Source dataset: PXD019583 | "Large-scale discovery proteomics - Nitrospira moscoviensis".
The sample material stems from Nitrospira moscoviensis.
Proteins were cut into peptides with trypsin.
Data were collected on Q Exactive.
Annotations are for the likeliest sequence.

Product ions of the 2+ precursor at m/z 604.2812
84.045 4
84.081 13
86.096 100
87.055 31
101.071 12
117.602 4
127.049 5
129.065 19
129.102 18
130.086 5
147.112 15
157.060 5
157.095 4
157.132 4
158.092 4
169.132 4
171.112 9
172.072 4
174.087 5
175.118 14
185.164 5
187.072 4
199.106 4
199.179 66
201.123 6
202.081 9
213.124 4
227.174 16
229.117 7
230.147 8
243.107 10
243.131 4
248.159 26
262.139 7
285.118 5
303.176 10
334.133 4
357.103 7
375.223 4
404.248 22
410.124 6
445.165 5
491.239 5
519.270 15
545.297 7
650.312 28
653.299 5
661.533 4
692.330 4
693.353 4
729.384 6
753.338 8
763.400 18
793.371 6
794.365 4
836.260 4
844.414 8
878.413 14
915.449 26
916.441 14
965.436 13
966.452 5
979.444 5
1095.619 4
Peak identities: 147.112 -> y1, 248.159 -> y2, 404.248 -> y4, 519.270 -> y5, 650.312 -> y6, 763.400 -> y7, 129.065 -> b2, 243.107 -> b3, 445.165 -> b5, 129.102 -> y1-H2O, 130.086 -> y1-NH3, 230.147 -> y2-H2O, 101.071 -> a2, 157.095 -> int GV, 172.072 -> int GN, 174.087 -> int NS-CO, 201.123 -> int VT, 202.081 -> int NS, 229.117 -> int DL, 84.081 -> imm K-NH3, 86.096 -> imm L/I, 87.055 -> imm N
Possible identities: {"AGNSDLMDGVTK": "high, 99%"}
Elemental formula: C48H82N14O20S; Calculated mass: 1206.5551 Da; Error: -6.0 ppm; Intensity explained: 53%; Cleavages seen: 8 of 11; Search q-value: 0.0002; From protein: Urease subunit alpha (ureC, A0A0K2G9Q9); Residues: 100-111; Taxon: Nitrospira moscoviensis; Observed mass: 1206.548 Da; Order not shown by the fragments: A1-G2, S4-D5, G9-V10